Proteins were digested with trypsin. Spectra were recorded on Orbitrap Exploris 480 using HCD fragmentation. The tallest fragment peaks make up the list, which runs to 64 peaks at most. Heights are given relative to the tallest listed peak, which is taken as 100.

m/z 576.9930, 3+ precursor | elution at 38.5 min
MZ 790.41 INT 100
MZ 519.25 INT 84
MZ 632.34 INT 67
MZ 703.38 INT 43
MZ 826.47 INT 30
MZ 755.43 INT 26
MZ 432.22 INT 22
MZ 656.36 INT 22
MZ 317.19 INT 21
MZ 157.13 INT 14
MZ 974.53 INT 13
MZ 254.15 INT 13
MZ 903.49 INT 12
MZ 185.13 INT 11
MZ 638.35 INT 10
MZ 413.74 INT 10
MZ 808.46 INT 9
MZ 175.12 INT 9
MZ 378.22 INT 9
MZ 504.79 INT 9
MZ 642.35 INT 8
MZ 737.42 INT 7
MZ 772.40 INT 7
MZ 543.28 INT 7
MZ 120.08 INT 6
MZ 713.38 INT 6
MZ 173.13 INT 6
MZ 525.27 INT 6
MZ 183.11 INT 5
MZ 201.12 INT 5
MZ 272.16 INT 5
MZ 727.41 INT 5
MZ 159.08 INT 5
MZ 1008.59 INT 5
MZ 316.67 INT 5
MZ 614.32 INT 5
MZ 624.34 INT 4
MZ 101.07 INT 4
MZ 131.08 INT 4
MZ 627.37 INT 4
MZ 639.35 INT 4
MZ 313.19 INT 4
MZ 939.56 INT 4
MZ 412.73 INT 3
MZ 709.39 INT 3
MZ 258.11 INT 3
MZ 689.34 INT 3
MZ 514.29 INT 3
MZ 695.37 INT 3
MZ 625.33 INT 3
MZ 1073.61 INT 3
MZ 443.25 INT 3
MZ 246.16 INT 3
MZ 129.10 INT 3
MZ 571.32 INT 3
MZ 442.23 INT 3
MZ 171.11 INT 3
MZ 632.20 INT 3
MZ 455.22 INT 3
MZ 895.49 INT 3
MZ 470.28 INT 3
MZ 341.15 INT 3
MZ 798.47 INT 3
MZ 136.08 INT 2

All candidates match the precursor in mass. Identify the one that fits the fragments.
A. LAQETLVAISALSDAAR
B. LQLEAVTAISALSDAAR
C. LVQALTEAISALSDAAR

Answer: A, LAQETLVAISALSDAAR.

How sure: 0.99
Marked peaks:
| m/z | ion |
|---|---|
| 790.41 | y(8) |
| 519.25 | y(5) |
| 632.34 | y(6) |
| 703.38 | y(7) |
| 826.47 | b(8) |
| 755.43 | b(7) |
| 432.22 | y(4) |
| 656.36 | b(6) |
| 317.19 | y(3) |
| 157.13 | a(2) |
| 974.53 | y(10) |
| 254.15 | internal AIS-18 |
| 903.49 | y(9) |
| 185.13 | b(2) |
| 638.35 | b(6)-18 |
| 808.46 | b(8)-18 |
| 175.12 | y(1) |
| 737.42 | b(7)-18 |
| 772.40 | y(8)-18 |
| 543.28 | b(5) |
| 173.13 | internal IS-28 |
| 525.27 | b(5)-18 |
| 183.11 | internal IS-18 |
| 201.12 | internal IS |
| 272.16 | internal AIS |
| 159.08 | internal SA |
| 316.67 | y(6)^2+ |
| 614.32 | y(6)-18 |
| 101.07 | imm(Q) |
| 131.08 | internal SA-28 |
| 313.19 | b(3) |
| 939.56 | b(9) |
| 258.11 | internal QE |
| 1073.61 | y(11) |
| 443.25 | internal ETLV |
| 246.16 | y(2) |
| 571.32 | precursor-17^3+ |
| 442.23 | b(4) |
| 171.11 | internal VA |
| 798.47 | a(8) |